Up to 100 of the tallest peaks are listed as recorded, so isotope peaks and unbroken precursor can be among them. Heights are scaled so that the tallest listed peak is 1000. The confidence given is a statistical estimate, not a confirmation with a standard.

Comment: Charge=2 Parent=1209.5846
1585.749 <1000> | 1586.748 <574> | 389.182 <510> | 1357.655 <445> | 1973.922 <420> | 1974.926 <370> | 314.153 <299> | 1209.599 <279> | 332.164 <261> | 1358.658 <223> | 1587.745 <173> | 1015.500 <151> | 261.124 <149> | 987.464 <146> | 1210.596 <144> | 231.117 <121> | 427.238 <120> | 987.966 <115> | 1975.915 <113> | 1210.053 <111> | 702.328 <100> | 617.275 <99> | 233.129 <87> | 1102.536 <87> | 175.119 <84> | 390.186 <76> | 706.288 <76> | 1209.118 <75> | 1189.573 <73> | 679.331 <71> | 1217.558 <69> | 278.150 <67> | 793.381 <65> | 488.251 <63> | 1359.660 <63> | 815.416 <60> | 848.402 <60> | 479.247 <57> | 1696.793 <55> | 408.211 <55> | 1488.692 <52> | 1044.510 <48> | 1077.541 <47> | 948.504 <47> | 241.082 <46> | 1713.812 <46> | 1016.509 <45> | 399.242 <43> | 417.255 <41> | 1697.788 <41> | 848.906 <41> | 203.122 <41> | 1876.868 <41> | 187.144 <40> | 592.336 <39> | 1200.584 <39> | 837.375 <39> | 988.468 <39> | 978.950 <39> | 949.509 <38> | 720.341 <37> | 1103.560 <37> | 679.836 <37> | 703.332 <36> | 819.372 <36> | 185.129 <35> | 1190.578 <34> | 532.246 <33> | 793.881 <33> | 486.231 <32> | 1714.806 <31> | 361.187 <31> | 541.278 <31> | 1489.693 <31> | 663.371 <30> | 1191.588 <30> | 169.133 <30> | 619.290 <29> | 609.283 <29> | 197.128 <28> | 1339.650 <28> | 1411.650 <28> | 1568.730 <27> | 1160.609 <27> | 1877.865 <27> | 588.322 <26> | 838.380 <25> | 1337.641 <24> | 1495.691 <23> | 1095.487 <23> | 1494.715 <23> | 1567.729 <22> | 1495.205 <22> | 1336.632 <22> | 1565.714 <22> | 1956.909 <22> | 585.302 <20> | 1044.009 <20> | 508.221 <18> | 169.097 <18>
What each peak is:
mz,ion
175.12,y1 +R
532.25,y5
706.29,y7 +CA
819.37,y8 +I
1015.50,y10 +PV
1102.54,y11 +S
1189.57,y12 +S
1357.66,y14 +PA
679.33,y14^2+
1488.69,y15 +M
1585.75,y16 +P
793.38,y16^2+
1713.81,y17 +Q
1876.87,y18 +Y
1973.92,y19 +P
987.46,y19^2+
1044.01,y20^2+ +I
231.12,b2 +VM
332.16,b3 +T
1339.65,y14-H2O
1567.73,y16-H2O
1568.73,y16-NH3
1696.79,y17-NH3
848.40,y17-H2O^2+
1956.91,y19-NH3
978.95,y19-NH3^2+
314.15,b3-H2O
427.24,b4-H2O
815.42,b7-H2O
203.12,a2
1200.58,parent-H2O^2+
169.10,int(PA)
169.13,int(PV-CO)
197.13,int(PV)
233.13,int(PY-CO)
261.12,int(PY)
389.18,int(PYQ)
541.28,int(PVICAG)
617.28,int(PYQPM)
390.19,int(PYQ) iso1
679.84,y14^2+ iso1
793.88,y16^2+ iso1
848.91,y17-H2O^2+ iso1
987.97,y19^2+ iso1
988.47,y19^2+ iso2
1016.51,y10 iso1
1044.51,y20^2+ iso1
1190.58,y12 iso1
1191.59,y12 iso2
1358.66,y14 iso1
1359.66,y14 iso2
1489.69,y15 iso1
1586.75,y16 iso1
1587.75,y16 iso2
1697.79,y17-NH3 iso1
1714.81,y17 iso1
1877.87,y18 iso1
1974.93,y19 iso1
1975.92,y19 iso2
Putative peptide: VMTIPYQPMPASSPVICAGGQDR (99%)
Mods: none; Molecular formula: C104H168N28O32S3; Calculated mass: 2417.1542 Da; Taxon: Mus musculus; Precursor neutral mass: 2417.155 Da

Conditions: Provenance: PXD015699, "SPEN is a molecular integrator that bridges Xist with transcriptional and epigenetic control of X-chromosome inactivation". Material from Mus musculus was analysed. Conditions of this sample: material: nuclear extract; extract: GFP-trap immunoprecipitate. Cleaved with trypsin. For these measurements the instrument was Q Exactive HF-X and fragmentation was done by HCD.